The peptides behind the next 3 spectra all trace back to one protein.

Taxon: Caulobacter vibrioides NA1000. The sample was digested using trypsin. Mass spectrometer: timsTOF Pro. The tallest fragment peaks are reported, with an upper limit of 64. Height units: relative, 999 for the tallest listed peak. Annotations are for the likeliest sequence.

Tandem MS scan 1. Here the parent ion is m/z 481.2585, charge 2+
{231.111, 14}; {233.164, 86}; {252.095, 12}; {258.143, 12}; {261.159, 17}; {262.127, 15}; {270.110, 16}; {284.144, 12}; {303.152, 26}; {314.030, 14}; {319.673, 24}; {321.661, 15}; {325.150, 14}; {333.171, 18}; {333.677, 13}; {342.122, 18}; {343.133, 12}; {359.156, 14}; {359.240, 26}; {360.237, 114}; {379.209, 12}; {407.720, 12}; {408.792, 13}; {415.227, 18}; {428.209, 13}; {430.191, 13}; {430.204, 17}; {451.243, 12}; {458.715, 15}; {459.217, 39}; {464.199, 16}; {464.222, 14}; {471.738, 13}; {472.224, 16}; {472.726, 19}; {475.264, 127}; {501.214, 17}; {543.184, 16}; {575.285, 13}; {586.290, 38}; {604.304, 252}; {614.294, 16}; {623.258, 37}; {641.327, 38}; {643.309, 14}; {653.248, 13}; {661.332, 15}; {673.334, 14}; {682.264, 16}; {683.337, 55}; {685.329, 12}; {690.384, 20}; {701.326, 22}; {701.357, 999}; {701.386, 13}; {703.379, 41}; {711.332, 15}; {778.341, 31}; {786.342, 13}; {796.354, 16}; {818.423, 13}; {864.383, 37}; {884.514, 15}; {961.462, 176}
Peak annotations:
* 233.164 = a2
* 261.159 = b2
* 360.237 = y3
* 407.720 = y7(2+)
* 430.191 = int. EDKG
* 475.264 = y4
* 586.290 = y5-H2O
* 604.304 = y5
* 683.337 = y6-H2O
* 701.357 = y6
Match: FIPEDKGR
Match probability: 99%
Also possible: none

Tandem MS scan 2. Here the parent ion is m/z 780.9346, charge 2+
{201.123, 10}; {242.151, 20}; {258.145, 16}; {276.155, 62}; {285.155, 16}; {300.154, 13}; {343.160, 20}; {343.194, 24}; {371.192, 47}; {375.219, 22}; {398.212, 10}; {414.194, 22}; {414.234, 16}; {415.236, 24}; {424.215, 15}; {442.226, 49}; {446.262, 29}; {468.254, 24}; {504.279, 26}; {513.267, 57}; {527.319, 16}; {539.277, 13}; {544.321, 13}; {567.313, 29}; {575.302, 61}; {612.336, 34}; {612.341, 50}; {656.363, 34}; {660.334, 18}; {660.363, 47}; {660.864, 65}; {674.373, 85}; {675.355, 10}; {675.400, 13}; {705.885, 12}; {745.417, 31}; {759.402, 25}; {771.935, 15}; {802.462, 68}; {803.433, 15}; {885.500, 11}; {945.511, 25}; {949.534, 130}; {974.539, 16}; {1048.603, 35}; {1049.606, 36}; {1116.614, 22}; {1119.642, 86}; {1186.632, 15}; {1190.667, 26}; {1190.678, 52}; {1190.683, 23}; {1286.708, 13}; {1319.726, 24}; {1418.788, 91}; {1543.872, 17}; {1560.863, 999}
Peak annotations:
* 242.151 = b3
* 258.145 = y2-H2O
* 276.155 = y2
* 300.154 = int. AVE
* 371.192 = b4
* 375.219 = y3
* 414.234 = a5
* 424.215 = b5-H2O
* 442.226 = b5
* 446.262 = y4
* 504.279 = int. FKVE
* 513.267 = b6
* 575.302 = y5
* 612.336 = b7
* 656.363 = y6-H2O
* 660.363 = y12(2+)
* 660.864 = y12(2+) iso1
* 674.373 = y6
* 745.417 = y14(2+)
* 759.402 = b8
* 771.935 = precursor-H2O(2+)
* 802.462 = y7
* 949.534 = y8
* 1048.603 = y9
* 1049.606 = y9 iso1
* 1119.642 = y10
* 1186.632 = b12
* 1190.678 = y11
* 1319.726 = y12
* 1418.788 = y13
* 1560.863 = precursor
Match: AAVEAAVFKVEAVEK
Match probability: 99%
Also possible: none

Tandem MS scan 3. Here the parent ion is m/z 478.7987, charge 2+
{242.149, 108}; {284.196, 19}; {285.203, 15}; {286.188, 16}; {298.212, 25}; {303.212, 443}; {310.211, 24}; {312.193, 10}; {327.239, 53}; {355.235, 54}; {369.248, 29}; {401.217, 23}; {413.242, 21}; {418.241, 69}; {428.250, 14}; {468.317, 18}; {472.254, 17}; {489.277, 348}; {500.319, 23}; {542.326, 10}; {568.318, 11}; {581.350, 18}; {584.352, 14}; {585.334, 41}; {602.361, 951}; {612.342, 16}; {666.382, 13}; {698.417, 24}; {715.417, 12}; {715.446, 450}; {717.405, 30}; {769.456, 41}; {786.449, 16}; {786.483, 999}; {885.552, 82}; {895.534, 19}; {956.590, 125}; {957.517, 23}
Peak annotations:
* 242.149 = b3
* 284.196 = int. VAI
* 285.203 = y2-H2O
* 286.188 = y2-NH3
* 298.212 = int. AIL
* 303.212 = y2
* 327.239 = a4
* 355.235 = b4
* 369.248 = int. AILA
* 401.217 = y3-NH3
* 413.242 = int. ILAD
* 418.241 = y3
* 428.250 = int. LADK
* 468.317 = b5
* 472.254 = y4-NH3
* 489.277 = y4
* 584.352 = y5-H2O
* 585.334 = y5-NH3
* 602.361 = y5
* 698.417 = y6-NH3
* 715.446 = y6
* 769.456 = y7-NH3
* 786.483 = y7
* 885.552 = y8
* 956.590 = precursor
Match: AVAILADKR
Match probability: 99%
Also possible: none

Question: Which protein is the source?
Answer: DNA topoisomerase 1 (topA, A0A0H3CA12).

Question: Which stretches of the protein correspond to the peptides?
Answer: AAVEAAVFKVEAVEK (234-248), FIPEDKGR (505-512), AVAILADKR (754-762).

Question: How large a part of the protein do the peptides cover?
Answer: 32 of its 899 residues (4%).